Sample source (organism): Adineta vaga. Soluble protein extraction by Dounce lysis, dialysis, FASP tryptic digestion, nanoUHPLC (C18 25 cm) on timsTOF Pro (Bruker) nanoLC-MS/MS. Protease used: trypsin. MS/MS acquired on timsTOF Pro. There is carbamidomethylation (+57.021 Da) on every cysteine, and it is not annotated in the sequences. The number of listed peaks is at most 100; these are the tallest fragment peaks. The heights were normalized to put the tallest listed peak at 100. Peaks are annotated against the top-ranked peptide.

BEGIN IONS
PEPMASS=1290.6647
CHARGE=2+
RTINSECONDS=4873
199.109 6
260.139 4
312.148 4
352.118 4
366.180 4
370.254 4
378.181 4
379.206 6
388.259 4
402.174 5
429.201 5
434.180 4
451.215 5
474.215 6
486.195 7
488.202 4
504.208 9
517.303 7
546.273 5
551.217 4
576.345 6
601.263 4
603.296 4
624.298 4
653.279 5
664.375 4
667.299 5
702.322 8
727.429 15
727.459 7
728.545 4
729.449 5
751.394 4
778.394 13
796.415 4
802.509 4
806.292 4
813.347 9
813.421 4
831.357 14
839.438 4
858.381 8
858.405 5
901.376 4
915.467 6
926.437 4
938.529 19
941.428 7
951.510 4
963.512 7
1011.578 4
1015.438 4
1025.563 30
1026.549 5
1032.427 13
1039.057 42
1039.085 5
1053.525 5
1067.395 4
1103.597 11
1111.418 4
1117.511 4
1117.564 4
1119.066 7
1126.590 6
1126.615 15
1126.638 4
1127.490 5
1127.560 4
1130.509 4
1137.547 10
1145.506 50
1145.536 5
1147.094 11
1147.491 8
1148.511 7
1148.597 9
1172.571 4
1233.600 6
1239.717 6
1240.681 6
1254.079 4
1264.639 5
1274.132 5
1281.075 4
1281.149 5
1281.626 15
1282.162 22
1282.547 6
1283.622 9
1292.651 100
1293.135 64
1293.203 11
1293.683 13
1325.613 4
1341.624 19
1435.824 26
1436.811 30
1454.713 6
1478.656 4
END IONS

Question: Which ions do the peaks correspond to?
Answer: a2 260.139 | y3 388.259 | b4-H2O 486.195 | b4 504.208 | y4 517.303 | b5 601.263 | b6 702.322 | y6 727.429 | b7-H2O 813.347 | b7 831.357 | y8 938.529 | y9 1025.563 | b9 1032.427 | y19²⁺ 1039.057 | y20²⁺ 1103.597 | a10 1117.511 | y10 1126.615 | b10-H2O 1127.490 | b10 1145.506 | y21²⁺ 1147.094 | y11 1239.717 | p-NH3²⁺ 1282.162 | b12 1341.624 | y13 1435.824 | b13 1454.713

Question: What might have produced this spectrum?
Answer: TWSEPTESNLPVLTSPNPIEQLK [99%]

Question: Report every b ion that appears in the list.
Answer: b4, b5, b6, b7, b9, b10, b12 and b13.

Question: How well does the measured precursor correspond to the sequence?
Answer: The calculated m/z is 1290.6632, so the error is +1.1 ppm.

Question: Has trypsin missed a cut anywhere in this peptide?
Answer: None were missed.